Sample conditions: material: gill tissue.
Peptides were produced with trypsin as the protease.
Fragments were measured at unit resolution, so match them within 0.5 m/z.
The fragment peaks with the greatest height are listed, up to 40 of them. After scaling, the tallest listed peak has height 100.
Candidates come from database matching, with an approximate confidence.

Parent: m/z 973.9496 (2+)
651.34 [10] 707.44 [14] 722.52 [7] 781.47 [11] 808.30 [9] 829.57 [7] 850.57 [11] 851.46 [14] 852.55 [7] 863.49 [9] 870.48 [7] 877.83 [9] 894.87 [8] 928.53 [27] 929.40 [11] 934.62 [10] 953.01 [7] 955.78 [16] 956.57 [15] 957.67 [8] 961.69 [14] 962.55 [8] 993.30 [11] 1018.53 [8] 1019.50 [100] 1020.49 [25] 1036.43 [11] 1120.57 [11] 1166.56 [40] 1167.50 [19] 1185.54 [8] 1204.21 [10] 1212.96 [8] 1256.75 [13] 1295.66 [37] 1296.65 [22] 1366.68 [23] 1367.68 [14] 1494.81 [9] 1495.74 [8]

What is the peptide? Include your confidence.
#1 FAAYQAEFPAEAAEFER: very strong

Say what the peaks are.
1019.50 y9 | 1166.56 y10 | 1295.66 y11 | 928.53 b8 | 1020.49 y9 isotope | 1366.68 y12 | 1296.65 b12 | 1167.50 y10 isotope | 851.46 y7 | 929.40 b8 isotope | 781.47 b7 | 651.34 y5 | 1494.81 y13 | 1495.74 y13 isotope | 829.57 y14++ | 852.55 y7 isotope | 722.52 y6

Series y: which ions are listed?
y5, y6, y7, y9, y10, y11, y12, y13 and y14.